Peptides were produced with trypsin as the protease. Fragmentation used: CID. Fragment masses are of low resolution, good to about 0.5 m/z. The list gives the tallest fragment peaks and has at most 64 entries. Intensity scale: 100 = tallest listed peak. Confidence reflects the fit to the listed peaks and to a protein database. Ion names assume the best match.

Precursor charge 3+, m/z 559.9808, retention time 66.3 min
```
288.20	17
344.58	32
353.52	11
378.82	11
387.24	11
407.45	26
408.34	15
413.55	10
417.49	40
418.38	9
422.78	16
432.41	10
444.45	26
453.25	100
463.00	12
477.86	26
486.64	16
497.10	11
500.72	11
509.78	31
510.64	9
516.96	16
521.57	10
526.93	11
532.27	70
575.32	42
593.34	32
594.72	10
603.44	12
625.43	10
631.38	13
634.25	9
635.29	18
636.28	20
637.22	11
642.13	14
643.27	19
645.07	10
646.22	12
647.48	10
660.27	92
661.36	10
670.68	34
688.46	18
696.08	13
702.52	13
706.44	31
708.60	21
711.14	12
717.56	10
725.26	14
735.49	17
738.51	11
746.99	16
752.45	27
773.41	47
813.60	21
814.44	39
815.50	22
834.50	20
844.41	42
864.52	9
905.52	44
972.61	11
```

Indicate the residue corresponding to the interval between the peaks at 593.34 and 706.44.
The step is 113.10; leucine or isoleucine (L/I) has residue mass 113.08 and matches it.

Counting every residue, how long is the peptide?
14 residues long.

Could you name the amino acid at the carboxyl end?
Residue: arginine (R).

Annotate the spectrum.
b8(2+) (453.25), y5 (660.27), y4 (532.27), y6 (773.41), b8 (905.52), b5-H2O (575.32), y7 (844.41), b5 (593.34), b6 (706.44), b9(2+) (509.78), b13(2+) (752.45), b7 (834.50), y5-NH3 (643.27), b6-H2O (688.46), y2 (288.20), y7(2+) (422.78), b11(2+) (631.38), b12(2+) (696.08), y6(2+) (387.24), y5 isotope (661.36)

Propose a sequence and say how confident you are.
{"HLQLTIQALQDELR": "almost certain"}

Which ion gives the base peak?
For m/z 453.25, the assignment is b8(2+): the first 8 residues (HLQLTIQA), charge 2+.